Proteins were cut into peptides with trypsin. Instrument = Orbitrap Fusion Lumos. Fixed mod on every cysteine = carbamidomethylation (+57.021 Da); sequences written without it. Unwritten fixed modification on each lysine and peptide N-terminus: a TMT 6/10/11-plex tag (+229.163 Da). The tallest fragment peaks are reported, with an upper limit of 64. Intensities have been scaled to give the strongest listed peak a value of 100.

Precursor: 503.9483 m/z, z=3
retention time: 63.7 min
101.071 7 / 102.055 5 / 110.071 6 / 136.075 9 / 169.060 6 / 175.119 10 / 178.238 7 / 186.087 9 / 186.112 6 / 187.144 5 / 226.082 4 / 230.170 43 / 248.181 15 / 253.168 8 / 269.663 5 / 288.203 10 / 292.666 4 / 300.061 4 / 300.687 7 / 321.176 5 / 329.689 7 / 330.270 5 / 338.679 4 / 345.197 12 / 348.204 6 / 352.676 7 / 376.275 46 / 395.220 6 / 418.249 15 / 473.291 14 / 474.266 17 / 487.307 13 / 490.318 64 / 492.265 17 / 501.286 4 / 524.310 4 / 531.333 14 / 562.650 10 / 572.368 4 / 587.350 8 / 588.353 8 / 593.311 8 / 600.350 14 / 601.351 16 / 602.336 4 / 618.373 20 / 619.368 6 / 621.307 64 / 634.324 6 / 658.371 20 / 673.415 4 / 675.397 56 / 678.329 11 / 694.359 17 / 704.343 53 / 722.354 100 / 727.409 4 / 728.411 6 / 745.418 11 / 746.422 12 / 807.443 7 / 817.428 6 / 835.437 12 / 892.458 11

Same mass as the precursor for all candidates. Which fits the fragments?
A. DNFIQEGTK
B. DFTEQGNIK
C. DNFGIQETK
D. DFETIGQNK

Answer D: DFETIGQNK. Per candidate, the matched b and y ions number 2 for A, 5 for B, 2 for C and 10 for D.

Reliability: 99%
Peak annotations: [(376.275, "y(1)"), (490.318, "y(2)"), (618.373, "y(3)"), (675.397, "y(4)"), (345.197, "b(1)"), (492.265, "b(2)"), (621.307, "b(3)"), (722.354, "b(4)"), (835.437, "b(5)"), (892.458, "b(6)"), (473.291, "y(2)-NH3"), (601.351, "y(3)-NH3"), (658.371, "y(4)-NH3"), (329.689, "y(4)-NH3 2+"), (704.343, "b(4)-H2O"), (817.428, "b(5)-H2O"), (593.311, "a(3)"), (694.359, "a(4)"), (807.443, "a(5)"), (186.087, "GQ internal"), (101.071, "immonium Q"), (102.055, "immonium E"), (230.170, "whole tag")]